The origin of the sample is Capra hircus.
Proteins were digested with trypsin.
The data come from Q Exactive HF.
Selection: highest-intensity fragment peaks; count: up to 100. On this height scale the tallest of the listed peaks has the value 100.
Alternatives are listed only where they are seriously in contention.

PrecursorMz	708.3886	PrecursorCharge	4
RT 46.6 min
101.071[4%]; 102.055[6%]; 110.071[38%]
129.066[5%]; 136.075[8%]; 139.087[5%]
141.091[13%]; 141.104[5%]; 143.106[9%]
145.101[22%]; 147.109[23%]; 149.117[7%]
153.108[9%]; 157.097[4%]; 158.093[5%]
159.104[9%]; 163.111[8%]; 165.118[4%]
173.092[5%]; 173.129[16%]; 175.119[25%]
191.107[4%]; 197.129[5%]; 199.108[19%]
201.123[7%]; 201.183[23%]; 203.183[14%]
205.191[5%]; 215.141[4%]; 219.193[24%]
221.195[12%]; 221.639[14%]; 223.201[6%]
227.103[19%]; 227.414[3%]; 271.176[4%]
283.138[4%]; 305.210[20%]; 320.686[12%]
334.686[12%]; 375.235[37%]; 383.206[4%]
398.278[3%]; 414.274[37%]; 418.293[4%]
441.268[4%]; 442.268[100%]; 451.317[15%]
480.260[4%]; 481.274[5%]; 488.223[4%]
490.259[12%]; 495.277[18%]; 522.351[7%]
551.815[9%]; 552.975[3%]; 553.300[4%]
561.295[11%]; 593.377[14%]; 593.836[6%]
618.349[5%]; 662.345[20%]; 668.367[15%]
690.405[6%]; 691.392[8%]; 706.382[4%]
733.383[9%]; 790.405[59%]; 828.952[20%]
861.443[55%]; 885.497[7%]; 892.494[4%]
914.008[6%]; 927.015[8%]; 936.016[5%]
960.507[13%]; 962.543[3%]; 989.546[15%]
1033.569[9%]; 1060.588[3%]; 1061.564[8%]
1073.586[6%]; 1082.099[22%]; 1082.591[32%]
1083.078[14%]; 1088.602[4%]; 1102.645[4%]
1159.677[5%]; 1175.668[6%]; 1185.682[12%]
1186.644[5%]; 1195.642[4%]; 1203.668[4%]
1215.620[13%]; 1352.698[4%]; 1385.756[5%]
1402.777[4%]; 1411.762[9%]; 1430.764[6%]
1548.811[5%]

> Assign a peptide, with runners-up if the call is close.
[iTRAQ8plex]-HPEPPERPLLGELTVAGATADSLR, confident

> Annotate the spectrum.
y1 175.12
y3 375.24
y4 490.26
y5 561.30
y6 662.35
y7 733.38
y8 790.41
y9 861.44
y10 960.51
y11 1061.56
y20(2+) 1033.57
y21(2+) 1082.10
b1 442.27
b1(2+) 221.64
b3 668.37
b3(2+) 334.69
b7(3+) 383.21
b12(2+) 828.95
b12(3+) 552.98
b13(2+) 885.50
b14(2+) 936.02
y1-NH3 158.09
y2-NH3 271.18
y21-NH3(2+) 1073.59
y23-NH3(2+) 1186.64
b14-H2O(2+) 927.02
a1 414.27
int(AG-CO) 101.07
int(AG) 129.07
int(AT) 173.09
int(TV-CO) 173.13
int(LT-H2O) 197.13
int(PE-CO) 199.11
int(TV) 201.12
int(LT) 215.14
int(PE) 227.10
int(PPER) 480.26
imm. E 102.06
imm. H 110.07
intact tag 305.21
y21(2+) iso1 1082.59

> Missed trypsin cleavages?
Missed cleavages: none.

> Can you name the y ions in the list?
y1, y3, y4, y5, y6, y7, y8, y9, y10, y11, y20 and y21.

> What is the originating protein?
Tenascin XB (A0A8C2SAQ2), residues 1298 to 1321 (other genes whose proteins hold it: 1).